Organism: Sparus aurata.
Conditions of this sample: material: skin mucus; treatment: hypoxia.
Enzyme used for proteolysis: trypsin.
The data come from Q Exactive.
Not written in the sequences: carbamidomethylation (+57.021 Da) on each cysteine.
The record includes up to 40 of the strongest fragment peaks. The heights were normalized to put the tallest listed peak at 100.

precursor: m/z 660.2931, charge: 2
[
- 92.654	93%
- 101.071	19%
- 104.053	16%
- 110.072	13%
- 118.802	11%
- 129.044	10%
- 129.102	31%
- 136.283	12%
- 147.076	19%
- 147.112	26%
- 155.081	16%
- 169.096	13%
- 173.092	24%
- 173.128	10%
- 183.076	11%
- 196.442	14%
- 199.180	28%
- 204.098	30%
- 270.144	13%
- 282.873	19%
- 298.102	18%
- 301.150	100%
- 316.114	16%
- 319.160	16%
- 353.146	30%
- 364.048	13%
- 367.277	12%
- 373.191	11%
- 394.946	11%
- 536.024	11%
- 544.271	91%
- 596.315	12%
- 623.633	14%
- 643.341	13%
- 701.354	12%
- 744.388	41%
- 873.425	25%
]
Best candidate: EADMETVPQGDK (0.99)
Modified residues: none
Molecular formula: C53H86N14O23S
Monoisotopic mass: 1318.5711 Da
Error: +0.4 ppm
Share of listed intensity explained: 51%
Cleavages seen: 7 of 11
Protein: Rho-associated protein kinase (ROCK1, A0A671XTD3)
Position in protein: 1220-1231
Precursor neutral mass: 1318.572 Da
Fragment ions: imm. Q 101.071; imm. M 104.053; y1-H2O 129.102; y1 147.112; a2 173.092; b2-H2O 183.076; b3-H2O 298.102; y3-H2O 301.150; b3 316.114; y3 319.160; y5 544.271; y6 643.341; y7 744.388; y8 873.425